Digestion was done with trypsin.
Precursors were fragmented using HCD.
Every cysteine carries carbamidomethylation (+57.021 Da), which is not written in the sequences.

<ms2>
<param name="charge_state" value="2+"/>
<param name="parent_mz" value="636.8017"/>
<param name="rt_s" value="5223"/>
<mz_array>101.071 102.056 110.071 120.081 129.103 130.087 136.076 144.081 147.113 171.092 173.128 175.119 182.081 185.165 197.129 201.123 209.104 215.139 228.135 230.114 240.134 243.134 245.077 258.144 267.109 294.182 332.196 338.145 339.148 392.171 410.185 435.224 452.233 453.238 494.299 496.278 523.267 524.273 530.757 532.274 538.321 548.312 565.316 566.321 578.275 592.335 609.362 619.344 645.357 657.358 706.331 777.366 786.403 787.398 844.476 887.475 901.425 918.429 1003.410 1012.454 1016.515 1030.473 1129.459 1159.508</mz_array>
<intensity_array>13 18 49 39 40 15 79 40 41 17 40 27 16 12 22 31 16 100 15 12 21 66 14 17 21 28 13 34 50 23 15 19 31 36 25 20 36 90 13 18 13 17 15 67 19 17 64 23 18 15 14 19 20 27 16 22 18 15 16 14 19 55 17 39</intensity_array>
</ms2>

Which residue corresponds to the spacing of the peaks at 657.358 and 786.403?
Between the peaks lies a gap of 129.045, matching glutamate (E), for which the residue mass is 129.043.

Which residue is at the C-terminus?
That is lysine (K).

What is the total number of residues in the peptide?
It contains 10 residues.

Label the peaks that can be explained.
147.113  y1
294.182  y2
494.299  y4
657.358  y5
786.403  y6
901.425  y7
1030.473  y8
1159.508  y9
243.134  b2
129.103  y1-H2O
130.087  y1-NH3
1012.454  y8-H2O
215.139  a2
102.056  immonium E
120.081  immonium F
136.076  immonium Y

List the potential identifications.
IEEDEYSLFK
Assignment confidence: confident, 99%

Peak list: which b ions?
b2.

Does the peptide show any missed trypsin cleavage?
Zero.

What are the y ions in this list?
y1, y2, y4, y5, y6, y7, y8 and y9.

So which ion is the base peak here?
m/z 215.139 represents a2, namely the first 2 residues (IE), charge 1+, minus CO.